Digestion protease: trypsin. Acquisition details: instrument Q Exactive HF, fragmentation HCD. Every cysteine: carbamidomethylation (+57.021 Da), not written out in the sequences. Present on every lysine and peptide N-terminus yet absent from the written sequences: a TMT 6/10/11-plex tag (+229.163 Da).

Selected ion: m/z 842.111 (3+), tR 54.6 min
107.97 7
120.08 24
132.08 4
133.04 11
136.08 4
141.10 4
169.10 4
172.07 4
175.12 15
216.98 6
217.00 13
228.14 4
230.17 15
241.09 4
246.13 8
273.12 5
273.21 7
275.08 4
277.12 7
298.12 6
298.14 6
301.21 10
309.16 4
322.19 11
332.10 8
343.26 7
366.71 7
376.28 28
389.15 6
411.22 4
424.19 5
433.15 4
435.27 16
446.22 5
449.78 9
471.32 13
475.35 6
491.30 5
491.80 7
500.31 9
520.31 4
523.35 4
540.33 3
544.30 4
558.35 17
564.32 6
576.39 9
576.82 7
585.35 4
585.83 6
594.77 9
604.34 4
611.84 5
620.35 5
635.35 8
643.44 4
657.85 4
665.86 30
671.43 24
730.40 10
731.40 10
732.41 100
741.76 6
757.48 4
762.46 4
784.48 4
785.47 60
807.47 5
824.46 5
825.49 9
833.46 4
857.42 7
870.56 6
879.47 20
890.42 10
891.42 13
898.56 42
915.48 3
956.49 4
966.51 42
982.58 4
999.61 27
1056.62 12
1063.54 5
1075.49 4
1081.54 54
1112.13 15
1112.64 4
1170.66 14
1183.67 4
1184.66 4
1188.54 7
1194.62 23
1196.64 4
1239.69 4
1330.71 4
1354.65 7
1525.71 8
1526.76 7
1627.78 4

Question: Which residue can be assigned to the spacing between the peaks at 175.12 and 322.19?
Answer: That is a gap of 147.07, so it matches phenylalanine (F) (residue mass 147.07).

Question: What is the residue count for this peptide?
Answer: 20 residues.

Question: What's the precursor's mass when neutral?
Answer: Neutral mass: 2523.311 Da; formula: (m/z − 1.00728) × 3.

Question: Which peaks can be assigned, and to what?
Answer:
y1+ +R	175.12
y2+ +F	322.19
y3+ +L	435.27
y4+ +E	564.32
y5+ +A	635.35
y6+ +P	732.41
y6++	366.71
y7+ +F	879.47
y8+ +S	966.51
y9+ +D	1081.54
y10+ +L	1194.62
y11+ +C	1354.65
y13+ +GN	1525.71
b1+ +L	343.26
b2+ +Q	471.32
b3+ +S	558.35
b4+ +L	671.43
b5+ +N	785.47
b6+ +L	898.56
b7+ +T	999.61
b8+ +G	1056.62
b9+ +N	1170.66
b10+ +C	1330.71
b3-H2O+	540.33
b7-NH3+	982.58
a5+	757.48
a6+	870.56
internal PA-CO	141.10
internal PA	169.10
internal GN	172.07
internal LN	228.14
internal TGN	273.12
internal NC	275.08
internal GNC	332.10
internal CLD	389.15
internal PAEL	411.22
internal TGNC	433.15
imm F	120.08
imm C(cam)	133.04
tag ion	230.17

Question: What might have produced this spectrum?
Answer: LQSLNLTGNCLDSFPAELFR
Confidence in the match: near certain

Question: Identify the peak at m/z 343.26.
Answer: m/z 343.26 is due to b1+, that is, the first residue (L), charge 1+.

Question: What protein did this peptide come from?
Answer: Leucine rich repeat containing 47 (Lrrc47, F1LT49), residues 177 to 196.

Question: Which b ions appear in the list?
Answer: b1, b2, b3, b4, b5, b6, b7, b8, b9 and b10.